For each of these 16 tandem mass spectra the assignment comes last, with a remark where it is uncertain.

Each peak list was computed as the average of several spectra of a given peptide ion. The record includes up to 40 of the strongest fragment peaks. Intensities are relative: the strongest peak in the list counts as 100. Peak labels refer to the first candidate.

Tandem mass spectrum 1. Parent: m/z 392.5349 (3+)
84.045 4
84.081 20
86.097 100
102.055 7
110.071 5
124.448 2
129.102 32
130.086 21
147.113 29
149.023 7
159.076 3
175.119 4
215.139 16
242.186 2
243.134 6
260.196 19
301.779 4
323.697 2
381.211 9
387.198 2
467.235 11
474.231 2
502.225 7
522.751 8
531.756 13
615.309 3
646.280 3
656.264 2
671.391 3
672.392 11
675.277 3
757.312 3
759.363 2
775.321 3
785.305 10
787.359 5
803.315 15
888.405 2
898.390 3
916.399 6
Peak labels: {"147.113": "y1 +K", "260.196": "y2 +L", "323.697": "y5²⁺ +RTE", "381.211": "y6²⁺ +D", "467.235": "y8²⁺ +GD", "531.756": "y9²⁺ +E", "243.134": "b2 +IE", "787.359": "b7", "916.399": "b8 +E", "129.102": "y1-H2O", "130.086": "y1-NH3", "242.186": "y2-H2O", "522.751": "y9-H2O²⁺", "898.390": "b8-H2O", "215.139": "a2", "759.363": "a7", "888.405": "a8", "387.198": "int(RTE)", "502.225": "int(DRTE)", "84.045": "imm. E-H2O", "84.081": "imm. K-NH3", "86.097": "imm. L/I", "102.055": "imm. E"}
Candidates, best first:
1. IEGDDRTELK: 0.99
Explained intensity: 80%
Order taken from the database: G3-D4, R6-T7

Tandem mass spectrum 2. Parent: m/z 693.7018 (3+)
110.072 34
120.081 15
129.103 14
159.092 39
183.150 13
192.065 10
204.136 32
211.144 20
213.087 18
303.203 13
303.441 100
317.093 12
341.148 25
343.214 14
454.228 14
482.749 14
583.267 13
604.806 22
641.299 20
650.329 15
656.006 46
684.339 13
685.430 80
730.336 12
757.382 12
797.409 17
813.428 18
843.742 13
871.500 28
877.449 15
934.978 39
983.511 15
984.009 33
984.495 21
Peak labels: {"204.136": "y2 +GK", "303.203": "y3 +V", "685.430": "y7", "343.214": "y7²⁺", "871.500": "y8 +W", "813.428": "y14²⁺", "877.449": "y15²⁺ +Q", "934.978": "y16²⁺ +D", "983.511": "y17²⁺ +P", "656.006": "y17³⁺", "211.144": "b2 +IP", "454.228": "b4 +DQ", "604.806": "b10²⁺", "129.103": "y1-H2O", "183.150": "a2", "213.087": "int(PD)", "341.148": "int(PDQ)", "583.267": "int(PDQIE)", "730.336": "int(PDQIEF)", "110.072": "imm. H", "120.081": "imm. F", "159.092": "imm. W", "984.009": "y17²⁺ 13C", "984.495": "y17²⁺ 13C2"}
Candidates, best first:
1. IPDQIEFLDHWPLTAVGK: 0.90
Explained intensity: 72%
Order taken from the database: I5-H10, P12-A15, G17-K18

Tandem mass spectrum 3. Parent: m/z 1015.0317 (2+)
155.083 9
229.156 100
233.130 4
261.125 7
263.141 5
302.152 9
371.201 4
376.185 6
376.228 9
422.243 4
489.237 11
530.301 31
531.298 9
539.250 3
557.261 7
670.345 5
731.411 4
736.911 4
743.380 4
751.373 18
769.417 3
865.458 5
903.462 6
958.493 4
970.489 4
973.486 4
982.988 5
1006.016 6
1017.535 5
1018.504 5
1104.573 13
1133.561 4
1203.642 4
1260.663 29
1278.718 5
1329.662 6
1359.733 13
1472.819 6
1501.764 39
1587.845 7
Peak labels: {"731.411": "y6", "1017.535": "y9 +SQA", "1104.573": "y10 +S", "1203.642": "y11 +V", "1260.663": "y12 +G", "1359.733": "y13 +V", "1472.819": "y14 +L", "736.911": "y14²⁺", "1587.845": "y15 +D", "865.458": "y17²⁺ +AA", "958.493": "y19²⁺ +GE", "557.261": "b6", "670.345": "b7 +L", "769.417": "b8 +V", "539.250": "b6-H2O", "371.201": "int(AADL)"}
Candidates, best first:
1. IGEAADLVGVSSQAIRDAEK: 0.99
Explained intensity: 28%
Order taken from the database: G2-E3, S12-A14, I15-K20

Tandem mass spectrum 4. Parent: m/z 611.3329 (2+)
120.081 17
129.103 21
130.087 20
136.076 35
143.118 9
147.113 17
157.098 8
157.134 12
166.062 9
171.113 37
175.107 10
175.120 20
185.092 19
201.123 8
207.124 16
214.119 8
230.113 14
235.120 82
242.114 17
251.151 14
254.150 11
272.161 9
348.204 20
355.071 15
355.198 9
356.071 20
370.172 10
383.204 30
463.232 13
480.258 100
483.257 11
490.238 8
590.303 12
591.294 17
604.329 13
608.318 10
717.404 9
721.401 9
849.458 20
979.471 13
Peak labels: {"383.204": "y3 +HIN", "480.258": "y4 +P", "608.318": "y5 +Q", "721.401": "y6 +I", "849.458": "y8 +GA", "171.113": "b2 +IG", "272.161": "b3 +T", "463.232": "y4-NH3", "591.294": "y5-NH3", "254.150": "b3-H2O", "355.198": "b4-H2O", "483.257": "b6-H2O", "143.118": "a2", "230.113": "int(TGA)", "348.204": "int(PHI)"}
Candidates, best first:
1. IGTTGAIQPHIN: 0.99
Explained intensity: 43%
Order taken from the database: I1-G2, G5-A6, H10-N12

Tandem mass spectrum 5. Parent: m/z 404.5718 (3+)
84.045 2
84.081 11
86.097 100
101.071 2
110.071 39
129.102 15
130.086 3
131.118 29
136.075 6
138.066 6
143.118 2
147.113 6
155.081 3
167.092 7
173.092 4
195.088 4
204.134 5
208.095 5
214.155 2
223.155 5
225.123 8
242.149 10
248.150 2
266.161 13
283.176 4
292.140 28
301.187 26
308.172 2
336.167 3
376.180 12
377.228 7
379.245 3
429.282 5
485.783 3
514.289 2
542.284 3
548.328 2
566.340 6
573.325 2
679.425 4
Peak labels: {"147.113": "y1 +K", "204.134": "y2 +G", "301.187": "y3 +P", "429.282": "y4 +K", "566.340": "y5 +H", "679.425": "y6 +I", "485.783": "y9²⁺ +PGH", "242.149": "b2 +IQ", "129.102": "y1-H2O", "130.086": "y1-NH3", "283.176": "y3-H2O", "225.123": "b2-NH3", "214.155": "a2", "155.081": "int(PG)", "167.092": "int(GH-CO)", "195.088": "int(GH)", "266.161": "int(HK)", "292.140": "int(PGH)", "308.172": "int(GHI)", "379.245": "int(IHK)", "542.284": "int(PGHIH)", "84.045": "imm. Q-NH3", "84.081": "imm. K-NH3", "86.097": "imm. L/I", "101.071": "imm. Q", "110.071": "imm. H"}
Candidates, best first:
1. IQPGHIHKPGK: 0.99
Explained intensity: 79%
Order taken from the database: I1-Q2, P3-H5

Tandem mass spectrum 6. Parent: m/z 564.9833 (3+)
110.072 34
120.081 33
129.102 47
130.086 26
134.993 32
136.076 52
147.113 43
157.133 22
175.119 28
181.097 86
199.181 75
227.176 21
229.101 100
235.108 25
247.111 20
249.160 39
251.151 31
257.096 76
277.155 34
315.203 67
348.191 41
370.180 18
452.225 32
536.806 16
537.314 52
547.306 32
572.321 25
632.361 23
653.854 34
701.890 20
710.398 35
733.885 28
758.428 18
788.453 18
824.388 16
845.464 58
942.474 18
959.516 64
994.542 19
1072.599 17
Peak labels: {"147.113": "y1 +K", "315.203": "y3 +PA", "733.885": "y13²⁺", "227.176": "b2 +II", "129.102": "y1-H2O", "130.086": "y1-NH3", "701.890": "y13-CH4SO²⁺", "199.181": "a2", "110.072": "imm. H"}
Candidates, best first:
1. IIM[+15.9949]LTVHTENPLPAK: 0.60

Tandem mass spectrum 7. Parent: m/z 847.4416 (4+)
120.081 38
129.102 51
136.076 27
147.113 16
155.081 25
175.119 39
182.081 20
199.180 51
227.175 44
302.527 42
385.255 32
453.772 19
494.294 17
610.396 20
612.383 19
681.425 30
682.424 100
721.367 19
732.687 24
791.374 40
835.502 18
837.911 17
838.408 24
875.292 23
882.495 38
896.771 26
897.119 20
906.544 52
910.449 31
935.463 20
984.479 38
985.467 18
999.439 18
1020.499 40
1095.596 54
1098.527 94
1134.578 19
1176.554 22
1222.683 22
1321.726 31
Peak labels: {"175.119": "y1 +R", "385.255": "y3 +PL", "682.424": "y6 +PSI", "882.495": "y8 +AE", "1222.683": "y11 +KPD", "1321.726": "y12 +V", "984.479": "y19²⁺", "1098.527": "y21²⁺ +PM", "732.687": "y21³⁺", "227.175": "b2 +IL", "610.396": "b6", "681.425": "b7 +A", "835.502": "b9 +PG", "906.544": "b10 +A", "494.294": "b5-NH3", "199.180": "a2", "155.081": "int(PG)"}
Candidates, best first:
1. ILVNAVAPGAIATPMNGMDGGDVKPDAEPSIPLR: 0.90
Explained intensity: 52%
Order taken from the database: V3-V6, P8-G9, I11-T13, P14-M15, N16-D22, K24-D26, A27-E28, P29-I31, P32-L33

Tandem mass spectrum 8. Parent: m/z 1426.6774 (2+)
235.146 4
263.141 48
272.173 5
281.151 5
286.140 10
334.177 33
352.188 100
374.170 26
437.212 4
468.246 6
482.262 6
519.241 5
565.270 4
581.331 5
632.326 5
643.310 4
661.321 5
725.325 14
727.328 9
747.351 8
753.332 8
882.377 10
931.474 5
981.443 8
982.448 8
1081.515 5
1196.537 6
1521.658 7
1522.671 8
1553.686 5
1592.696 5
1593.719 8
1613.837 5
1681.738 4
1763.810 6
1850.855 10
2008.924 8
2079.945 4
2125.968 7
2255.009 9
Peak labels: {"519.241": "y5", "632.326": "y6 +L", "747.351": "y7 +D", "931.474": "y9 +AL", "1521.658": "y15", "1592.696": "y16 +A", "661.321": "b6", "643.310": "b6-H2O", "1522.671": "y15 13C", "1593.719": "y16 13C"}
Candidates, best first:
1. ISMISELASASGIAGMC[+57.0215]GGQALDLDAEGK: 0.90
Explained intensity: 14%
Order taken from the database: I1-E6, L7-I13, G15-Q20, A21-L22, D25-K29

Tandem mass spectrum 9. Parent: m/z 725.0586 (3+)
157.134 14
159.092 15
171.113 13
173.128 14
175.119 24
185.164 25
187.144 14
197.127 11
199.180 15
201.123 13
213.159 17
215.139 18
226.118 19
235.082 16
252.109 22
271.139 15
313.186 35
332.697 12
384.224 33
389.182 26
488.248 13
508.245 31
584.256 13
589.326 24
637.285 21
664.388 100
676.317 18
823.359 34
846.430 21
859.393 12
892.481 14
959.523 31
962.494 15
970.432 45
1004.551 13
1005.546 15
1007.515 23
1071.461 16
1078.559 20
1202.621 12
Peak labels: {"175.119": "y1 +R", "664.388": "y6", "332.697": "y6²⁺", "1007.515": "y9 +DLD", "1078.559": "y10 +A", "313.186": "b3 +IAQ", "384.224": "b4 +A", "157.134": "a2", "271.139": "int(AQA)"}
Candidates, best first:
1. IAQAIIELN[+0.9840]QADLDPHALAR: 0.90
Explained intensity: 32%
Order taken from the database: I1-Q3, I5-Q10, D12-D14, P15-A19

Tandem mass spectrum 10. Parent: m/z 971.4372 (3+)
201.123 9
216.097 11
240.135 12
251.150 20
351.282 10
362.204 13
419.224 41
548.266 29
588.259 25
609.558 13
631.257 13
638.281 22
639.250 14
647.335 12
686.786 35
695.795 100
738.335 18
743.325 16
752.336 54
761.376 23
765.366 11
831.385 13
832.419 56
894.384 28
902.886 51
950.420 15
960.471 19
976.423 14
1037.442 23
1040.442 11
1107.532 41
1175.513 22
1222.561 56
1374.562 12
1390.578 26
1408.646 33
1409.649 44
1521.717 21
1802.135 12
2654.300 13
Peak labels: {"362.204": "y3 +SQK", "419.224": "y4 +G", "548.266": "y5 +E", "647.335": "y6 +V", "201.123": "b2 +IS", "631.257": "b6", "950.420": "b8 +RY", "1037.442": "b9 +S", "638.281": "b11²⁺ +HT", "1390.578": "b12 +D", "695.795": "b12²⁺", "752.336": "b13²⁺ +L", "902.886": "b15²⁺ +WD", "976.423": "b16²⁺ +F", "240.135": "b3-H2O", "686.786": "b12-H2O²⁺", "743.325": "b13-H2O²⁺", "894.384": "b15-NH3²⁺", "216.097": "int(SQ)"}
Candidates, best first:
1. ISGEEDRYSHTDLWDFQAN[+0.9840]VEGSQK: 0.80
2. ISGEEDRYSHTDLWDFQ[+0.9840]ANVEGSQK: 0.15

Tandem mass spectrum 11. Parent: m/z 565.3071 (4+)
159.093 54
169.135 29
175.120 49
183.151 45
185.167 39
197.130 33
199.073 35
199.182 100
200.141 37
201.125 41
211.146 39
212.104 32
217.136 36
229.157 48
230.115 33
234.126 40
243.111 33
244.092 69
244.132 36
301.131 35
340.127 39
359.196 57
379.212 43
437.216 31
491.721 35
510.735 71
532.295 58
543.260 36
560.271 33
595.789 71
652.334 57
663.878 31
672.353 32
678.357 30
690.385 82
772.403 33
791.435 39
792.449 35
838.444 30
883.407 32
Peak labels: {"690.385": "y6", "791.435": "y7 +T", "838.444": "y14²⁺", "672.353": "y6-H2O", "199.182": "a2", "792.449": "y7 13C"}
Candidates, best first:
1. IIDQLVEKEYVHTPADLFK: 0.60

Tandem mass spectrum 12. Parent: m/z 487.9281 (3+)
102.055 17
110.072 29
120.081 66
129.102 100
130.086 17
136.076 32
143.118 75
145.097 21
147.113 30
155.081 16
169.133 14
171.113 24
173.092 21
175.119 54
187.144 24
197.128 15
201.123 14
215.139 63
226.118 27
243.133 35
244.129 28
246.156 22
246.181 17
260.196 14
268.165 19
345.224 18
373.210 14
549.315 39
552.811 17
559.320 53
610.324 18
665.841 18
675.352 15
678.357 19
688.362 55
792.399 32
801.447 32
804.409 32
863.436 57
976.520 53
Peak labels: {"175.119": "y1 +R", "246.156": "y2 +A", "345.224": "y3 +V", "549.315": "y5 +GF", "678.357": "y6 +E", "792.399": "y7 +N", "863.436": "y8 +A", "976.520": "y9 +L", "552.811": "y10²⁺ +K", "610.324": "y11²⁺ +N[+0.9840]", "243.133": "b2 +IE", "665.841": "y12-H2O²⁺", "215.139": "a2", "143.118": "int(VA-CO)", "171.113": "int(VA)", "244.129": "int(N[+0.9840]K)", "102.055": "imm. E", "120.081": "imm. F"}
Candidates, best first:
1. IEN[+0.9840]KLANEGFVAR: 0.99
Explained intensity: 52%
Order taken from the database: I1-E2, G9-F10

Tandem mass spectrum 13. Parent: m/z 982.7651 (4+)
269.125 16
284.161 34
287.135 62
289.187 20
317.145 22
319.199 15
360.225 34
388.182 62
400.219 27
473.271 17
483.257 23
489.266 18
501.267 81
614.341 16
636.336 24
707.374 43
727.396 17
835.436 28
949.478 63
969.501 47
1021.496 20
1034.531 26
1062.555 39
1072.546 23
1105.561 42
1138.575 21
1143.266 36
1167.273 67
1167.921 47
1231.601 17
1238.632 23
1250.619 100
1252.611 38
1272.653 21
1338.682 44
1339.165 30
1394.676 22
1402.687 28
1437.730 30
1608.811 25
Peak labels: {"289.187": "y3 +AAK", "360.225": "y4 +A", "489.266": "y5 +E", "636.336": "y6 +F", "707.374": "y7 +A", "835.436": "y8 +Q", "949.478": "y9 +N", "1062.555": "y10 +I", "1250.619": "y12 +GM", "1437.730": "y28²⁺", "1072.546": "y31³⁺ +DLI", "1105.561": "y32³⁺ +V", "1143.266": "y33³⁺ +I", "1238.632": "y36³⁺ +SQA", "501.267": "b5", "614.341": "b6 +I", "284.161": "b3-H2O", "483.257": "b5-H2O", "473.271": "a5", "269.125": "int(NGP)", "287.135": "int(SQA)", "317.145": "int(TSQ)", "388.182": "int(TSQA)", "400.219": "int(SQAI)"}
Candidates, best first:
1. ITSQAIVDLIAQGHEVIVTHGNGPQVGMINQAFEAAAK: 0.90
Explained intensity: 65%
Order taken from the database: I1-T2, S3-A5, D8-I10, A11-V26, G27-M28, A36-K38

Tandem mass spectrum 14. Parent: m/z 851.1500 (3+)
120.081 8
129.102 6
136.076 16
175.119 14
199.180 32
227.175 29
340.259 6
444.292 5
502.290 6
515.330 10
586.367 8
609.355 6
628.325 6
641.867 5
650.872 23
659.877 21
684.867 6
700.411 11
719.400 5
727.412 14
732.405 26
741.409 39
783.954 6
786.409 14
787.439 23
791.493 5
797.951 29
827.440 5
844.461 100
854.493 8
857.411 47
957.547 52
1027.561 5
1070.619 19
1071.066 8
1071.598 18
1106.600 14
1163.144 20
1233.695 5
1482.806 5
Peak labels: {"175.119": "y1 +R", "444.292": "y4 +AVV", "515.330": "y5 +A", "586.367": "y6 +A", "700.411": "y7 +N", "787.439": "y8 +S", "844.461": "y9 +G", "957.547": "y10 +L", "1233.695": "y12 +YL", "1027.561": "y19²⁺", "1106.600": "y21²⁺ +AS", "1163.144": "y22²⁺ +I", "227.175": "b2 +II", "340.259": "b3 +I", "791.493": "b7", "502.290": "b9²⁺ +PD", "609.355": "b11²⁺ +IT", "659.877": "b12²⁺ +T", "741.409": "b13²⁺ +Y", "797.951": "b14²⁺ +L", "854.493": "b15²⁺ +L", "827.440": "y9-NH3", "650.872": "b12-H2O²⁺", "732.405": "b13-H2O²⁺", "199.180": "a2", "136.076": "imm. Y"}
Candidates, best first:
1. IIIASHRPDITTYLLGSNAAAVVR: 0.99
Explained intensity: 76%
Order taken from the database: A4-S5, H6-R7, P8-D9, I10-T11, A21-V23

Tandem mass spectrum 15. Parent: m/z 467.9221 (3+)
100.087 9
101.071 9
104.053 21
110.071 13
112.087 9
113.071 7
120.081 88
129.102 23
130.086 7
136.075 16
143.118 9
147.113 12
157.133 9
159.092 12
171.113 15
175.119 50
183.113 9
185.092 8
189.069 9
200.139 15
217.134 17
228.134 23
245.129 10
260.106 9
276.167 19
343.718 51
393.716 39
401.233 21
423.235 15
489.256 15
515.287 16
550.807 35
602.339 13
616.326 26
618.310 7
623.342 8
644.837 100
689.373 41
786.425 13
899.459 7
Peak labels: {"175.119": "y1 +R", "343.718": "y5²⁺", "401.233": "y6²⁺ +D", "515.287": "y8²⁺ +ID", "550.807": "y9²⁺ +A", "616.326": "y10²⁺ +M", "644.837": "y11²⁺ +G", "171.113": "b2 +IG", "899.459": "y7-NH3", "143.118": "a2", "189.069": "int(GM)", "260.106": "int(GMA)", "104.053": "imm. M", "112.087": "imm. R-NH3"}
Candidates, best first:
1. IGMAIDDLRLER: 0.99
Explained intensity: 45%
Order taken from the database: I5-D6, L8-E11

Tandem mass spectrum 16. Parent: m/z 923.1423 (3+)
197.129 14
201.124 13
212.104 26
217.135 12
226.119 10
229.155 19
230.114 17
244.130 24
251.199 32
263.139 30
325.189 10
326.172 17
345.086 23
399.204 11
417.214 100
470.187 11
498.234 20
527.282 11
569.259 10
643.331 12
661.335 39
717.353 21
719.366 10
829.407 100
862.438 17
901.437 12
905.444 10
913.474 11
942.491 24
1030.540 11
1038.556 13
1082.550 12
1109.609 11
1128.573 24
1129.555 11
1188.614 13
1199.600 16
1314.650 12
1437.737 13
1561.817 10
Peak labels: {"829.407": "y8", "942.491": "y9 +I", "1128.573": "y10 +W", "1199.600": "y11 +A", "913.474": "b17²⁺", "244.130": "y3-NH3", "197.129": "b2-H2O", "1437.737": "b14-H2O", "719.366": "b14-H2O²⁺", "470.187": "int(PEQD)", "527.282": "int(PSGALT)", "569.259": "int(PEQDV)"}
Candidates, best first:
1. ITMDGKPWPSGALTLAWIPEQDVGGK: 0.60

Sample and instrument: The sample material stems from Escherichia coli. Fragmentation by HCD.